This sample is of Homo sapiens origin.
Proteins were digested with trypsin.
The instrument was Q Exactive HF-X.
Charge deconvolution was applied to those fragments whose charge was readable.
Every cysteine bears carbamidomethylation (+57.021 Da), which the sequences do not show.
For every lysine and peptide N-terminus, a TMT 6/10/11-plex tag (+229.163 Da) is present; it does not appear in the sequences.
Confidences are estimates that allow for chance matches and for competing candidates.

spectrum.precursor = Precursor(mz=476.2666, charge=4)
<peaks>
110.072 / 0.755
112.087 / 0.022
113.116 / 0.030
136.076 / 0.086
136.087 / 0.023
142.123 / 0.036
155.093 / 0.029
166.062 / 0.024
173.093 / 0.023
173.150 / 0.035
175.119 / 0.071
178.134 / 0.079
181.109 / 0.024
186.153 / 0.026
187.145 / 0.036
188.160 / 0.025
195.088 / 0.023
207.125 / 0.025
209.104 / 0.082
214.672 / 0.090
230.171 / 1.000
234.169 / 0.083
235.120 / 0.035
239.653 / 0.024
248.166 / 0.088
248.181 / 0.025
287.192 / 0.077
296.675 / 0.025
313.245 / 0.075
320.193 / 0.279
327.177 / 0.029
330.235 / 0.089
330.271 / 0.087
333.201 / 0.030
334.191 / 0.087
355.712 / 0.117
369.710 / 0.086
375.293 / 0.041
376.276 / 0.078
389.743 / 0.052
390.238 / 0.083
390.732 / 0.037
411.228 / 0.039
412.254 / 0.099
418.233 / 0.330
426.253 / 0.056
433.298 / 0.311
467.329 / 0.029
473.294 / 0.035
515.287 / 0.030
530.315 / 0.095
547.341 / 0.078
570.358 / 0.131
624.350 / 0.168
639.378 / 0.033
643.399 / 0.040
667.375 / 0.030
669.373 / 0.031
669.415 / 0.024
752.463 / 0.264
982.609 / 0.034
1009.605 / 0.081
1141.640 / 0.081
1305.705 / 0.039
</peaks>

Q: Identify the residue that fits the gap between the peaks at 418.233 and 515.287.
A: The match is proline (P): gap 97.054, residue mass 97.053.

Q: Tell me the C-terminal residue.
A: Residue: lysine (K).

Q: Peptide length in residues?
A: Peptide length = 10 residues.

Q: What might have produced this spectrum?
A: GMPHKCYHGK - 0.99

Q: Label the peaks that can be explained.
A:
ion	m/z
imm H	110.072
imm Y	136.076
tag ion	230.171
b1	287.192
y1	376.276
a2	390.238
b2	418.233
y2	433.298
b3	515.287
y3	570.358
b5	1009.605

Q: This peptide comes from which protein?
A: Large ribosomal subunit protein eL21 (RPL21, P46778), residues 51 to 60.

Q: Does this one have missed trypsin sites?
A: The enzyme failed to cut after K5, giving a count of 1.